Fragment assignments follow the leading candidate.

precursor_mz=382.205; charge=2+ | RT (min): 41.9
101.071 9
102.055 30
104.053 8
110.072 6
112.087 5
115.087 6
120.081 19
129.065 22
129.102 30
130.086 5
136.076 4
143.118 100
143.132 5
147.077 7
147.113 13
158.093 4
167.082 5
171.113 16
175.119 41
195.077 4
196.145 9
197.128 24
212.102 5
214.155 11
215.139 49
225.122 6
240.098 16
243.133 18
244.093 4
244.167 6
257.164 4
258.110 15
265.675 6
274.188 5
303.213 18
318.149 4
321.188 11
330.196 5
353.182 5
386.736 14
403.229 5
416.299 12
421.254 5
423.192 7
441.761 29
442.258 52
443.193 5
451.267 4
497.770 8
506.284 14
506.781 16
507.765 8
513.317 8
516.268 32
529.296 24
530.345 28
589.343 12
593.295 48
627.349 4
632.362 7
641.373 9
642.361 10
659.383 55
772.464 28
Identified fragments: 147.113 = y1, 423.192 = y3, 593.295 = y5, 171.113 = b2, 129.102 = y1-18, 130.086 = y1-17, 529.296 = y5-64, 143.118 = a2, 102.055 = imm E, 104.053 = imm M
Top candidate: GIGLM[Oxidation]EK (0.90)
Chemical formula: C32H58N8O11S; Observed mass: 762.395 Da; Order not shown by the fragments: G1-I2, G3-L4, M5-E6

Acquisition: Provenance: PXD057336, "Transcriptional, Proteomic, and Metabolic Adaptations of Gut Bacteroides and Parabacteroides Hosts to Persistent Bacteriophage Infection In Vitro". Digestion enzyme: trypsin. Spectra were recorded on Orbitrap Exploris 480 using HCD fragmentation.